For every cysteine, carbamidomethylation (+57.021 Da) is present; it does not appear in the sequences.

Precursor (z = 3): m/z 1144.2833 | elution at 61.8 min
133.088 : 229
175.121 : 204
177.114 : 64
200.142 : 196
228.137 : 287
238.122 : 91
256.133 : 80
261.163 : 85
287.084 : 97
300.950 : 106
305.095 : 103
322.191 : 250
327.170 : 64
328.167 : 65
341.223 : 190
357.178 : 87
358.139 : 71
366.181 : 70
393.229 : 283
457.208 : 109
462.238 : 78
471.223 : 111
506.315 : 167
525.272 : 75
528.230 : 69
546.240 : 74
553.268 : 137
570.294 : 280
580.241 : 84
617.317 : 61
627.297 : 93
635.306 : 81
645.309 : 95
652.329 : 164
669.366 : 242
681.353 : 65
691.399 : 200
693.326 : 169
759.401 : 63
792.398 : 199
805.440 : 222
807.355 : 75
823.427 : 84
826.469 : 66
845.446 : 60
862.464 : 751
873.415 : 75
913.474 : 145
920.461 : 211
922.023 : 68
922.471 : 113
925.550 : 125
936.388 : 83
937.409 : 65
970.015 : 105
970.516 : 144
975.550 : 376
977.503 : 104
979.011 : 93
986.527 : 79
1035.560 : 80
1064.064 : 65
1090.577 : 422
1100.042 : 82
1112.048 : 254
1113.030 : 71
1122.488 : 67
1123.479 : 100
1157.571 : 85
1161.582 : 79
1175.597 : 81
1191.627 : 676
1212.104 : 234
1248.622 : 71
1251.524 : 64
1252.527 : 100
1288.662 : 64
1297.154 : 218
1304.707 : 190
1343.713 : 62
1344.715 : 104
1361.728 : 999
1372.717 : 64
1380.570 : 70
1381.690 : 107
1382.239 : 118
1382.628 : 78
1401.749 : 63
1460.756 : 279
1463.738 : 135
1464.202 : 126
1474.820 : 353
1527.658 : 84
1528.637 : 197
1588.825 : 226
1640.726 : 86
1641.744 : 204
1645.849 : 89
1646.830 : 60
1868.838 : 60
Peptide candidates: {"VNNELVPEHSEIVQGPTLLGLTDLGNGQLAFR": "99%"}
Theoretical neutral mass: 3429.7892 Da | Mass error: +11.3 ppm | Intensity explained: 61% | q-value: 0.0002 | Neutral mass: 3429.828 Da | Order not shown by the fragments: V1-N3, P7-I12, P16-T17, G27-Q28
Explained peaks: y1+ = 175.121, internal VQ-CO = 200.142, internal VQ = 228.137, internal GPT-H2O = 238.122, internal GPT = 256.133, y2+ = 322.191, b3+ = 328.167, internal IVQ = 341.223, internal NEL = 357.178, internal NNE = 358.139, y3+ = 393.229, b4+ = 457.208, internal NNEL = 471.223, y4+ = 506.315, b5-NH3+ = 553.268, b5+ = 570.294, internal PEHSE = 580.241, b6+ = 669.366, b12++ = 681.353, y6+ = 691.399, internal PEHSEI = 693.326, y7+ = 805.440, b15++ = 823.427, y8-NH3+ = 845.446, y8+ = 862.464, b17-H2O++ = 913.474, y18++ = 922.023, b17++ = 922.471, b18-H2O++ = 970.015, b18-H2O++ M+1 = 970.516, y9+ = 975.550, b18++ = 979.011, b19++ = 1035.560, b20++ = 1064.064, y10+ = 1090.577, y11+ = 1191.627, y12+ = 1304.707, y13-H2O+ = 1343.713, y13-NH3+ = 1344.715, y13+ = 1361.728, b13+ = 1460.756, y14+ = 1474.820, b14+ = 1588.825, b15+ = 1645.849

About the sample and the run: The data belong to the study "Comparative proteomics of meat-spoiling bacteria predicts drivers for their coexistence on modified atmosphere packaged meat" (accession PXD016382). Sample details: material: bacterial cells; medium: meat simulation medium; time: exponential growth phase. The sample was digested using trypsin. Note that the data were acquired on Q Exactive HF-X with HCD fragmentation.